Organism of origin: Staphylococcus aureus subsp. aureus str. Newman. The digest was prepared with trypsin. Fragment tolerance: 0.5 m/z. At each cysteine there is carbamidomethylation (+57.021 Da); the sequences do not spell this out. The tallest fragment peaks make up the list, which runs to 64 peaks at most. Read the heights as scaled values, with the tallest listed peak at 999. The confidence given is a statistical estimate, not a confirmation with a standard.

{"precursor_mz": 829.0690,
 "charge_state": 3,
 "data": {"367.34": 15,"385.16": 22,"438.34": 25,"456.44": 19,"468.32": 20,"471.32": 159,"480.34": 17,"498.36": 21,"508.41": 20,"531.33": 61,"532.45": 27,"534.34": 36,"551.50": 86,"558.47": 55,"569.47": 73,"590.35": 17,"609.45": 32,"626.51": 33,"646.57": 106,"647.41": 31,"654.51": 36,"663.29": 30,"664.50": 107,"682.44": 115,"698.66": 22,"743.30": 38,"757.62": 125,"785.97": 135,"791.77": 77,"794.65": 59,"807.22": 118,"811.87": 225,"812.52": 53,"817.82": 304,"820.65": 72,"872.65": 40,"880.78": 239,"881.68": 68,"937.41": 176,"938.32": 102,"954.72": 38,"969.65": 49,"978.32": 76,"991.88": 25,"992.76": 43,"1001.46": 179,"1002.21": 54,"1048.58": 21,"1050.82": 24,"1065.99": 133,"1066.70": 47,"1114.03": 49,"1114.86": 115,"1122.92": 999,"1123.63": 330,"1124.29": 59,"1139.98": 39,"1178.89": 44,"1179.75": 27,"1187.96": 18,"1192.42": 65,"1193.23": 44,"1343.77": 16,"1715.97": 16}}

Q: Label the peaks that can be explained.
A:
- 531.33: y5
- 626.51: y11^2
- 807.22: y14^2 +VYV
- 880.78: y15^2 +F
- 1001.46: y17^2 +QI
- 1065.99: y18^2 +E
- 1122.92: y19^2 +N
- 468.32: b4-NH3
- 646.57: y6 or b16-H2O^3
- 757.62: y13^2 or b12-H2O^2
- 937.41: y9-NH3 or y16^2
- 532.45: y5+i

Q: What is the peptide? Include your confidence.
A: LQNEQIFVYVCHGNHDPLSSK
ID confidence: near certain, 99%
Competing matches: n/a